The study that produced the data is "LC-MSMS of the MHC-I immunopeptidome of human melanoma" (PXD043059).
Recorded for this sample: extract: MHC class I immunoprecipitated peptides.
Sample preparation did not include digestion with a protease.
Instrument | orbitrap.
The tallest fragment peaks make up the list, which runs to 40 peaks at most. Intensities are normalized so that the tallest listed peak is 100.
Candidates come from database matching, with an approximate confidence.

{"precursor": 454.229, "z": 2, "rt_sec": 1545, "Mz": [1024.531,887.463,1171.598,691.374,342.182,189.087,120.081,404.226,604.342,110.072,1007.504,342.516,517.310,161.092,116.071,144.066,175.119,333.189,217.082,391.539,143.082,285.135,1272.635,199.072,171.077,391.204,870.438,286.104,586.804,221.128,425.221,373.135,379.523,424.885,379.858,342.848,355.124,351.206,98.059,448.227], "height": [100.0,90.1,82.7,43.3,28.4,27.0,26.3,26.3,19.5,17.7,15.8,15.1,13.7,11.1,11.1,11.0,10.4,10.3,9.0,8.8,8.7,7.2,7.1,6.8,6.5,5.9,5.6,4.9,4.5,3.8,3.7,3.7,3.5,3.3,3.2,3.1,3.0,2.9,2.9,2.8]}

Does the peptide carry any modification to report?
No modification to report.

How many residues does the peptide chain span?
9 amino acid residues.

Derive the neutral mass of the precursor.
It is 906.443 Da, since (m/z − 1.00728) × 2 gives that value.

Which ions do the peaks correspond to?
y1 175.119; a2 189.087; b2-H2O 199.072; b2 217.082; b3-H2O 286.104; y3 333.189; b4-H2O 373.135; y4 404.226; y5 517.310; y6 604.342; y7 691.374

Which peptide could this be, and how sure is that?
1) DTSSLAGTR, probability 99%

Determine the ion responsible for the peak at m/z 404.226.
mz=404.226; ion=y4; description=the last 4 residues (AGTR), charge 1+

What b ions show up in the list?
b2.

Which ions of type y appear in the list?
y1, y3, y4, y5, y6 and y7.